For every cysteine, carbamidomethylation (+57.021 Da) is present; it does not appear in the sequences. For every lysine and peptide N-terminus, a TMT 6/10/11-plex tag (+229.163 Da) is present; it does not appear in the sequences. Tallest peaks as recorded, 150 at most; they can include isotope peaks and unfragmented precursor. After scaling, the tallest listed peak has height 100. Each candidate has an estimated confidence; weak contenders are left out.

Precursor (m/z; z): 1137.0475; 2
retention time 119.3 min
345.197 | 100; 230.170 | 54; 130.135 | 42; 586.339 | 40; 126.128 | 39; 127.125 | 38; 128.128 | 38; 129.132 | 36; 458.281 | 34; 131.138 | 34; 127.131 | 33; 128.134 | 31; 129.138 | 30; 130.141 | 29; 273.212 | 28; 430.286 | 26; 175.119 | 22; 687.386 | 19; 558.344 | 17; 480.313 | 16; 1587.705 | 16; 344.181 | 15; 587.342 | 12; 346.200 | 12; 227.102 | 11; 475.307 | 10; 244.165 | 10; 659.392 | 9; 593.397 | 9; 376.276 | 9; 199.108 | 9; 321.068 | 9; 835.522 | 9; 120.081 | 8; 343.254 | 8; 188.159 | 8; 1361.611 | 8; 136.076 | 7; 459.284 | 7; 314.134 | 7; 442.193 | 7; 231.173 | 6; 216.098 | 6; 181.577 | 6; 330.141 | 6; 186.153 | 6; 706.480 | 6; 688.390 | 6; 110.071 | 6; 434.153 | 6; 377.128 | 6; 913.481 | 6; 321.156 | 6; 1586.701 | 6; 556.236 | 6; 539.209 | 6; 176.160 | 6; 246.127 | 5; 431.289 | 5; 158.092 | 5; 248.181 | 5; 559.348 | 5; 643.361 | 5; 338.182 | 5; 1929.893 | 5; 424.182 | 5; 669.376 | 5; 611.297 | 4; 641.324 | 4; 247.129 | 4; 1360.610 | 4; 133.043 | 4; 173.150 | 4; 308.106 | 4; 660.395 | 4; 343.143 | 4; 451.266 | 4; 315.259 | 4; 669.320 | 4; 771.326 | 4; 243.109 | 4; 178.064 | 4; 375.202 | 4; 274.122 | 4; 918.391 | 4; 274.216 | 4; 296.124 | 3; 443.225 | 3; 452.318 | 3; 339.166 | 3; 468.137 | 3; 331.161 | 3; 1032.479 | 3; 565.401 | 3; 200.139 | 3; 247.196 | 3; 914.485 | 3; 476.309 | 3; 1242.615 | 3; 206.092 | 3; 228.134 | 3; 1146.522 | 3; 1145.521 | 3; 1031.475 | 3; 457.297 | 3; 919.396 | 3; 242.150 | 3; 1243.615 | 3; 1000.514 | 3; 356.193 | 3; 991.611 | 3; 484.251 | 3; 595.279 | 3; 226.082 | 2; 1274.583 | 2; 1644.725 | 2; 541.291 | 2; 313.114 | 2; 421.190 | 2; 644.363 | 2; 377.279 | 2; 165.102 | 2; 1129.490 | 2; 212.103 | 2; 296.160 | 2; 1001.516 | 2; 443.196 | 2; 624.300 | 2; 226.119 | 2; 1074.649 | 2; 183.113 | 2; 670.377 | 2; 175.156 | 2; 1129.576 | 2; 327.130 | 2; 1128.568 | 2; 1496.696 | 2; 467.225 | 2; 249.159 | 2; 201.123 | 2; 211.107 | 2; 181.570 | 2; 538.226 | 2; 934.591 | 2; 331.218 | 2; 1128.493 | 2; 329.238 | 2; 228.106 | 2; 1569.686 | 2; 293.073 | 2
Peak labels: 175.119 y1 +R | 338.182 y2 +Y | 451.266 y3 +L | 611.297 y4 +C | 771.326 y5 +C | 918.391 y6 +F | 1031.475 y7 +L | 1145.521 y8 +N | 1360.610 y10 +SQ | 1586.701 y12 +PE | 345.197 b1 +D | 458.281 b2 +L | 586.339 b3 +Q | 687.386 b4 +T | 913.481 b6 +PE | 1000.514 b7 +S | 1128.568 b8 +Q | 1242.615 b9 +N | 158.092 y1-NH3 | 321.156 y2-NH3 | 1128.493 y8-NH3 | 1569.686 y12-NH3 | 669.376 b4-H2O | 430.286 a2 | 558.344 a3 | 659.392 a4 | 199.108 internal TP | 200.139 internal NL-CO | 216.098 internal SQ | 227.102 internal PE | 228.134 internal NL | 242.150 internal LQ | 243.109 internal QN | 246.127 internal CL-CO | 274.122 internal CL | 293.073 internal CC-CO | 296.124 internal PES-H2O | 308.106 internal FC | 314.134 internal PES | 321.068 internal CC | 330.141 internal SQN | 356.193 internal QNL | 375.202 internal NLF | 421.190 internal LFC | 434.153 internal CCL | 442.193 internal PESQ | 443.225 internal SQNL | 468.137 internal FCC | 556.236 internal PESQN | 669.320 internal PESQNL | 120.081 imm(F) | 133.043 imm(C(cam)) | 136.076 imm(Y) | 230.170 intact tag | 126.128 reporter ion | 127.125 reporter ion | 127.131 reporter ion | 128.128 reporter ion | 128.134 reporter ion | 129.132 reporter ion | 129.138 reporter ion | 130.135 reporter ion | 130.141 reporter ion | 131.138 reporter ion | 228.106 internal PE isotope | 231.173 intact tag isotope | 346.200 b1 isotope | 431.289 a2 isotope | 443.196 internal PESQ isotope | 459.284 b2 isotope | 559.348 a3 isotope | 587.342 b3 isotope | 660.395 a4 isotope | 670.377 b4-H2O isotope | 688.390 b4 isotope | 914.485 b6 isotope | 919.396 y6 isotope | 1001.516 b7 isotope | 1032.479 y7 isotope | 1129.490 y8-NH3 isotope | 1129.576 b8 isotope | 1146.522 y8 isotope | 1243.615 b9 isotope
Assignment: DLQTPESQNLFCCLYR
Est. probability: 99%
Modifications: only the fixed ones; Chemical formula: C95[13C]4H154N25[15N]O31S2; Theoretical neutral mass: 2272.0819 Da; Explained intensity: 75%; Bond coverage: 14 of 15; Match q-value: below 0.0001; Species: Mus musculus; Neutral mass: 2272.080 Da; Stretches of unproven order: P5-E6

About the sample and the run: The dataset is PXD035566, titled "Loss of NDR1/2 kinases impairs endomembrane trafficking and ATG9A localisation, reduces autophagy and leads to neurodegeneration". The sample was obtained from Mus musculus. Recorded for this sample: strain: C57BL/6J background; material: hippocampus; time: postnatal day 20; extract: total proteome (phospho-enrichment flow-through), high-pH reversed-phase fraction; tmt mix: 5 control and 5 Ndr1/2 double knockout hippocampi; fraction: high-pH fraction 4. The enzyme used for digestion was trypsin. These are HCD spectra acquired on Orbitrap Eclipse.